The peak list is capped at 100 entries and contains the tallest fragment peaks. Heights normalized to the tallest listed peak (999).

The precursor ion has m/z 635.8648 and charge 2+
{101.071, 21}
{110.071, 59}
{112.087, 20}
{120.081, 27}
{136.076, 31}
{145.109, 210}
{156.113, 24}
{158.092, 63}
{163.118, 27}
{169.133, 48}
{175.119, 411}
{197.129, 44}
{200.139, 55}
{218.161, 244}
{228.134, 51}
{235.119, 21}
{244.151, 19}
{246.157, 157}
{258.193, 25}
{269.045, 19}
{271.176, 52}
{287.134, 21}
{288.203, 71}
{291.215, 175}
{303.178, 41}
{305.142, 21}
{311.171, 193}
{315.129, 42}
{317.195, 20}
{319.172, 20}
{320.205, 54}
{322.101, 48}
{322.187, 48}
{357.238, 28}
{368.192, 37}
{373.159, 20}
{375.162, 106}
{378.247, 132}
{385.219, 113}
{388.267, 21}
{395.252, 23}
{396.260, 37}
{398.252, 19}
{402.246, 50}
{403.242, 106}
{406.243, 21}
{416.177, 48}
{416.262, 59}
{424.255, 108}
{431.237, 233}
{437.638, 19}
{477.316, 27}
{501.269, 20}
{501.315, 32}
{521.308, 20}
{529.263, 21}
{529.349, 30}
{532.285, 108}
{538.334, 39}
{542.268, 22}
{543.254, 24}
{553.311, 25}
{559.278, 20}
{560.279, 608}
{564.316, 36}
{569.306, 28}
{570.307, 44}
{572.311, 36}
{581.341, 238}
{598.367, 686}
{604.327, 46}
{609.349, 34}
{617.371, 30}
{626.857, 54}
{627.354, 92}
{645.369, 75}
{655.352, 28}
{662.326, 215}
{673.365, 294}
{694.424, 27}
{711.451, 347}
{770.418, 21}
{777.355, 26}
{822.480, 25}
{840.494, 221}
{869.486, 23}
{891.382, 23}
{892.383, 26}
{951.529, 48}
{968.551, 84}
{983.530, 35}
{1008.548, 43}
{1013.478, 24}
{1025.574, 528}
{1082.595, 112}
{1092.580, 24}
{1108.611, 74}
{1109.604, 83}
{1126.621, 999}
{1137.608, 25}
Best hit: (+144.10)-TGQEIPVNLR, 0.99
Modifications: an iTRAQ 4-plex tag on the N-terminus
Molecular formula: C52[13C]3H95N16[15N]O17
Calculated mass: 1269.7163 Da
Mass error: -1.0 ppm
Explained intensity: 64%
Backbone bonds with an ion: 9 of 9
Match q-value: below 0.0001
Protein: Cytosolic non-specific dipeptidase (Cndp2, Q9D1A2)
Measured neutral mass: 1269.715 Da
Order not fixed by the main ion series: none
Interpreted peaks: 101.071: Q immonium, 112.087: R-NH3 immonium, 145.109: cleaved tag, 158.092: y1-NH3, 169.133: internal PV-CO, 175.119: y1, 197.129: internal PV, 200.139: internal NL-CO, 218.161: a1, 228.134: internal NL, 246.157: b1, 271.176: y2-NH3, 288.203: y2, 303.178: b2, 311.171: internal PVN, 315.129: internal GQE, 385.219: y3-NH3, 402.246: y3, 403.242: a3, 424.255: internal IPVN, 431.237: b3, 501.315: y4, 532.285: a4, 542.268: b4-H2O, 543.254: b4-NH3, 560.279: b4, 581.341: y5-NH3, 598.367: y5, 626.857: prec-H2O++, 627.354: prec-NH3++, 645.369: a5, 655.352: b5-H2O, 673.365: b5, 694.424: y6-NH3, 711.451: y6, 770.418: b6, 822.480: y7-H2O, 840.494: y7, 869.486: b7, 951.529: y8-NH3, 968.551: y8, 983.530: b8, 1008.548: y9-NH3, 1025.574: y9

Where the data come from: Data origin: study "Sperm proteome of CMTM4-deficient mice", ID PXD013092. Sample source (organism): Mus musculus. The enzyme used for digestion was trypsin. Instrument of acquisition: Q Exactive.